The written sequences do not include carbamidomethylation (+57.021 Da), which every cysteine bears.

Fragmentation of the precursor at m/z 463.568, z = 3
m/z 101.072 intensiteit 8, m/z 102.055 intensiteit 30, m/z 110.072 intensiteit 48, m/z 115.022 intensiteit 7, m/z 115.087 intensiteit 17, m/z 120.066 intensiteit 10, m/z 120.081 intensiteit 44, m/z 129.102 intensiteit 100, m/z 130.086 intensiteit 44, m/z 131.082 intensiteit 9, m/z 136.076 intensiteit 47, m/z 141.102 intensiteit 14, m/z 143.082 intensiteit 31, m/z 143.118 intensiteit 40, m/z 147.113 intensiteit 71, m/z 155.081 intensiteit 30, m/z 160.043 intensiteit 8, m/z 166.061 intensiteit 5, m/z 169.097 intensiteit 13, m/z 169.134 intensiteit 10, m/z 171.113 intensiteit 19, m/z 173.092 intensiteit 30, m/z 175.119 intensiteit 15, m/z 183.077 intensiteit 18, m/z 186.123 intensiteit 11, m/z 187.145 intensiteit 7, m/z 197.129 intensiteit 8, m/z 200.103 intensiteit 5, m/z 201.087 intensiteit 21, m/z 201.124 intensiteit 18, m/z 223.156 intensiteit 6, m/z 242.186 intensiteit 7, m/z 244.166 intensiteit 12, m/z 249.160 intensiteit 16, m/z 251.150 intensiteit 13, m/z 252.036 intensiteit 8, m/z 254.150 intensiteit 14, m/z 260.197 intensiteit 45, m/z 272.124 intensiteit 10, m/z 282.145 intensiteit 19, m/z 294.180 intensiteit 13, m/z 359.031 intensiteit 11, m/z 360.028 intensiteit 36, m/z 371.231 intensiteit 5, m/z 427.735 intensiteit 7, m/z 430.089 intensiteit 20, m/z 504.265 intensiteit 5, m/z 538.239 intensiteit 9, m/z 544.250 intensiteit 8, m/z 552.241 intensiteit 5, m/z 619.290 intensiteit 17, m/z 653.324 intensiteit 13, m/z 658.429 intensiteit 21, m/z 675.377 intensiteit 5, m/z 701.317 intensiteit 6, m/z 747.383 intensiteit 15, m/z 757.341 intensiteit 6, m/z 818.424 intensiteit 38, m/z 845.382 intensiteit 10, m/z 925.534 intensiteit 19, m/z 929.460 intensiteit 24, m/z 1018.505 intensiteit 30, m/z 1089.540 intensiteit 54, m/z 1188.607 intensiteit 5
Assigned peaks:
| m/z | ion |
|---|---|
| 147.113 | y1 +K |
| 260.197 | y2 +L |
| 504.265 | y4 +DE |
| 619.290 | y5 +D |
| 747.383 | y6 +K |
| 818.424 | y7 +A |
| 1018.505 | y9 +AE |
| 1089.540 | y10 +A |
| 1188.607 | y11 +V |
| 201.087 | b2 +EA |
| 129.102 | y1-H2O |
| 130.086 | y1-NH3 |
| 242.186 | y2-H2O |
| 371.231 | y3-H2O |
| 929.460 | y8-H2O |
| 183.077 | b2-H2O |
| 282.145 | b3-H2O |
| 102.055 | a1 |
| 173.092 | a2 |
| 272.124 | internal AAE |
Best candidate: EAVAAEAKDDELK [firm, 99%]
Modified residues: none | Elemental formula: C58H97N15O24 | Monoisotopic mass: 1387.6831 Da | Intensity explained: 46% | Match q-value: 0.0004 | Source protein: High mobility group nucleosome-binding domain-containing protein 5 (Hmgn5, Q9JL35) | Precursor neutral mass: 1387.682 Da | Residues whose order the peaks leave open: E1-A2, A5-E6, D10-E11

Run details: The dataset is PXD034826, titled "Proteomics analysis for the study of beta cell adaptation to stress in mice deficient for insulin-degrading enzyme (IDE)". Sample origin: Mus musculus. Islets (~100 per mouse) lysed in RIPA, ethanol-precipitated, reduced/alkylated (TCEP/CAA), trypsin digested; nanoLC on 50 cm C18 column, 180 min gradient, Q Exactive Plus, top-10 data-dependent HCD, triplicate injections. Sample conditions: strain: NOD; material: pancreatic islets. The proteins underwent trypsin digestion. Processing: isotope clusters collapsed and converted to charge 1; other peaks left as measured.